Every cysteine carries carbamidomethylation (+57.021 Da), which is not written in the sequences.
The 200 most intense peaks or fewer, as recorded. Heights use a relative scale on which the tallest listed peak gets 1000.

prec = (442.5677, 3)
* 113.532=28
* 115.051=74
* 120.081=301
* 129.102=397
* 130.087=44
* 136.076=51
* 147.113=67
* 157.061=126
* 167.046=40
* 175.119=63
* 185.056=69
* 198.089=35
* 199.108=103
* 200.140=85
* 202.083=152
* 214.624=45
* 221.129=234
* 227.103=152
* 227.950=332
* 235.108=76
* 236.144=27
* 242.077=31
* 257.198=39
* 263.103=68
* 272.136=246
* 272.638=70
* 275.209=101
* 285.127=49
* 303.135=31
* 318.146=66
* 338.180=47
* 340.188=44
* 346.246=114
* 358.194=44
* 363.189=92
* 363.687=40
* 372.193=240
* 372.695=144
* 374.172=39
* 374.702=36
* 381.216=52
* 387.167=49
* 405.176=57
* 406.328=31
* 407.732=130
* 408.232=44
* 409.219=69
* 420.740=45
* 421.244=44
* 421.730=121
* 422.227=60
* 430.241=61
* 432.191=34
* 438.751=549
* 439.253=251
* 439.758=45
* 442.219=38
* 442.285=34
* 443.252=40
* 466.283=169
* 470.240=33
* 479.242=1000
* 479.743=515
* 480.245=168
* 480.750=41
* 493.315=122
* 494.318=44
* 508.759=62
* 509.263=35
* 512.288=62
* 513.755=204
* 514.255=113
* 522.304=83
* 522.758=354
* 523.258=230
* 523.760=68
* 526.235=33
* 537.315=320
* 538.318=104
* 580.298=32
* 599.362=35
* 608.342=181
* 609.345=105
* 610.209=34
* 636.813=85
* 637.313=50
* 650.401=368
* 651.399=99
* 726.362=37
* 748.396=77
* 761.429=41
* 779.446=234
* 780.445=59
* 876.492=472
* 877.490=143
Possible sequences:
* SNTFPELAYRK, 99%
Mods: none
Formula: C60H92N16O18
Monoisotopic mass: 1324.6776 Da
Cleavages seen: 8 of 10
Source protein: Phenylalanine--tRNA ligase beta subunit (FARSB, G5BGY3)
Residues: 296-306
Species: Heterocephalus glaber
Residues whose order the peaks leave open: S1-N2, Y9-R10
What each peak is: imm. F 120.081, y1-H2O 129.102, y1-NH3 130.087, imm. Y 136.076, y1 147.113, b2-NH3 185.056, b2 202.083, b3 303.135, PEL internal 340.188, FPE internal 374.172, y6-H2O²⁺ 381.216, y7-NH3²⁺ 430.241, b4-H2O 432.191, y7²⁺ 438.751, y7²⁺ 13C 439.253, y7²⁺ 13C2 439.758, y3 466.283, y8²⁺ 512.288, y4 537.315, y4 13C 538.318, y5 650.401, y5 13C 651.399, y6-H2O 761.429, y6 779.446, y6 13C 780.445, y7 876.492, y7 13C 877.490

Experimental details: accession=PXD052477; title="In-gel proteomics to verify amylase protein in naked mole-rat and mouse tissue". Organisms in this study: Mus musculus and Heterocephalus glaber. Recorded for this sample: extract: in-gel tryptic digest. Digestion was done with trypsin. Instrument used: Orbitrap Exploris 480. Fragmentation used: HCD.